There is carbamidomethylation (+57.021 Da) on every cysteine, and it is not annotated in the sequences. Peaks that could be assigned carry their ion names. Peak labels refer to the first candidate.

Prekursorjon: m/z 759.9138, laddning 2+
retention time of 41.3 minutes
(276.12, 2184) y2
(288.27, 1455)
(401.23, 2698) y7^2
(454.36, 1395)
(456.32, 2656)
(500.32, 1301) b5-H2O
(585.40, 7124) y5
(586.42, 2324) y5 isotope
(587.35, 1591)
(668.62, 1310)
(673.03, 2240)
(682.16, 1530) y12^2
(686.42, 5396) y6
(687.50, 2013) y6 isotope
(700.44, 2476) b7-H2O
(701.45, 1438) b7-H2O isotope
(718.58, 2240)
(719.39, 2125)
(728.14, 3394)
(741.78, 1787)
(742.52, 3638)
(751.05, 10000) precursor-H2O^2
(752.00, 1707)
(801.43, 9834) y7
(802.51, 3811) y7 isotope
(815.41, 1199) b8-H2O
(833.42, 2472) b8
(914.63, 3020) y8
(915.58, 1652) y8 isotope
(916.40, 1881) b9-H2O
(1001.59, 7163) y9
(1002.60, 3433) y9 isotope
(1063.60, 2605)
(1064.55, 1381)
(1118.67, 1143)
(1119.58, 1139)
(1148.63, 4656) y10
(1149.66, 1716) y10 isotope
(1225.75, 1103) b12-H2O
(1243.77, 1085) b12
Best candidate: VGTLM(ox)SLDTPLVTR (prob. 99%)
Elemental formula: C65H115N17O22S; Calculated mass: 1517.8123 Da; Error: +0.5 ppm; Backbone bonds with an ion: 8 of 13; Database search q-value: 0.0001; Neutral mass: 1517.813 Da; Order taken from the database: V1-G2, T3-L4, P10-V12, T13-R14

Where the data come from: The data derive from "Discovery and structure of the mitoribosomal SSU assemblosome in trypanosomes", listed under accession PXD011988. Sample from Trypanosoma brucei brucei TREU927. Reduction (TCEP), alkylation (iodoacetamide), Lys-C and trypsin digestion, Sep-Pak tC18 cleanup; LC-MS/MS on LTQ Orbitrap Elite, 120,000 resolution MS1, ion trap fragmentation. Recorded for this sample: strain: TREU927; material: affinity-purified mitoribosomal small subunit assembly intermediate. The proteins were cleaved with trypsin. The experiment used LTQ Orbitrap Elite as its mass spectrometer. Fragment tolerance: 0.5 m/z.